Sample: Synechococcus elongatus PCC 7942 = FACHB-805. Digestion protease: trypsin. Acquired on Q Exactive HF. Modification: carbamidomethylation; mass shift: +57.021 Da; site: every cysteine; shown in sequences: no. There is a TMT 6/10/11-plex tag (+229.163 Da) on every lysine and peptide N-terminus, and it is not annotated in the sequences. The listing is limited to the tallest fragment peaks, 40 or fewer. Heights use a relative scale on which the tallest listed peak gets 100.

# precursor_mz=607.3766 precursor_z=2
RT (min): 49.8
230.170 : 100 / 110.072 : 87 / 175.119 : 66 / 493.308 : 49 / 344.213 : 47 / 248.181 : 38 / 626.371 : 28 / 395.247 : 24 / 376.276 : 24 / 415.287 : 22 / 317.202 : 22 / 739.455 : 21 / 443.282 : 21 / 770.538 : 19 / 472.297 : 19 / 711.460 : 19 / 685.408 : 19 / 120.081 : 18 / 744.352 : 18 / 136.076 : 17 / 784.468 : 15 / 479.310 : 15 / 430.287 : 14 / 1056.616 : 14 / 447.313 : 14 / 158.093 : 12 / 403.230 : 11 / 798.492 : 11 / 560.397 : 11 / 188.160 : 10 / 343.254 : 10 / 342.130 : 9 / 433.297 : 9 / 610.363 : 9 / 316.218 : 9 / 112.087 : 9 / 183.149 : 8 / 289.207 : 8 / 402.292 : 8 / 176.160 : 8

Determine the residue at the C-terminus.
Arginine, i.e. R.

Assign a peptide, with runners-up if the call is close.
SLPTGILQR
Probability: 99%
Alternative assignments: none found

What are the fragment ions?
cleaved tag = 230.170 | y1 = 175.119 | y6(2+) = 344.213 | b1 = 317.202 | b5 = 685.408 | y7 = 784.468 | b2 = 430.287 | y1-17 = 158.093 | b6 = 798.492 | Imm-R-17 = 112.087 | a1 = 289.207 | a2 = 402.292

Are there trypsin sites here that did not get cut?
Zero missed sites.

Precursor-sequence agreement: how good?
That is an error of -0.5 ppm, since the calculated m/z is 607.3769.